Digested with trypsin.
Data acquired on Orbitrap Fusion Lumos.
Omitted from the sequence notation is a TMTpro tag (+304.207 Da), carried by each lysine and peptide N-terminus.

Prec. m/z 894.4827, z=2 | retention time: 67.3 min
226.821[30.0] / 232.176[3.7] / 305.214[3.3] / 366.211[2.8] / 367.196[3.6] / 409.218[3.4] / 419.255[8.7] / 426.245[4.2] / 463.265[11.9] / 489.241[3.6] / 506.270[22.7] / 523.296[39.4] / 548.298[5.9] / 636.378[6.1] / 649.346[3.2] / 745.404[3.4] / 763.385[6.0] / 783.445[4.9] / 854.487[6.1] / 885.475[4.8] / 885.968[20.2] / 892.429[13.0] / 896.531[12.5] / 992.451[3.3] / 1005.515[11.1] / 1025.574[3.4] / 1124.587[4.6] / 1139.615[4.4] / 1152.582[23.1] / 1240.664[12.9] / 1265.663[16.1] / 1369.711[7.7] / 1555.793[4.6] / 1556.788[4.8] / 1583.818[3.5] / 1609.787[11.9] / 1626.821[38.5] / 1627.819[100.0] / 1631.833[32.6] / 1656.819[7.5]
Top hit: NETNELFIPPGPR
Match confidence: high
PTMs: only the fixed ones
Molecular formula: C74[13C]7H127N19[15N]2O24
Calculated monoisotopic mass: 1786.9538 Da
Intensity explained: 47%
Bond coverage: 9 of 12
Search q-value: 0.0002
Residues the ladder does not order: P10-R13
Annotation: [(305.214, "cleaved tag"), (409.218, "y4-NH3"), (419.255, "b1"), (426.245, "y4"), (506.270, "y5-NH3"), (523.296, "y5"), (548.298, "b2"), (636.378, "y6"), (649.346, "b3"), (763.385, "b4"), (783.445, "y7"), (885.475, "precursor-H2O²⁺"), (885.968, "precursor-NH3²⁺"), (892.429, "b5"), (896.531, "y8"), (1005.515, "b6"), (1025.574, "y9"), (1124.587, "a7"), (1139.615, "y10"), (1152.582, "b7"), (1240.664, "y11"), (1265.663, "b8"), (1369.711, "y12")]